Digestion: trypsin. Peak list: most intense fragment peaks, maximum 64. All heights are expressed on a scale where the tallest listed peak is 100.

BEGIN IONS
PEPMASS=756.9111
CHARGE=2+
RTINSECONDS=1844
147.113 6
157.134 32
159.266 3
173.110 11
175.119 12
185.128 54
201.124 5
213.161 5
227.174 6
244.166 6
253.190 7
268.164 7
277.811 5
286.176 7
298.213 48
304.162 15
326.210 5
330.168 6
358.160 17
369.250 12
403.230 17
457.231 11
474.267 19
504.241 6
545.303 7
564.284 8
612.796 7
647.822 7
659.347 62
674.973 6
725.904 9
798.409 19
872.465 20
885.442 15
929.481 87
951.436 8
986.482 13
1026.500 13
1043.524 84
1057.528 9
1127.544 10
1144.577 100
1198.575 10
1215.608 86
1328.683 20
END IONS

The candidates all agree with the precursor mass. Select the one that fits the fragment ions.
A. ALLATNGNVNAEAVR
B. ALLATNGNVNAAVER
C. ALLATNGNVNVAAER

Answer: B

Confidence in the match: 99%
Matched peaks:
1144.577	y11
929.481	y9
1215.608	y12
1043.524	y10
659.347	y6
185.128	b2
298.213	b3
157.134	a2
1328.683	y13
872.465	y8
474.267	y4
403.230	y3
304.162	y2
1026.500	y10-17
369.250	b4
175.119	y1
1127.544	y11-17
1198.575	y12-17
545.303	y5
286.176	internal LAT
268.164	internal LAT-18
227.174	internal LL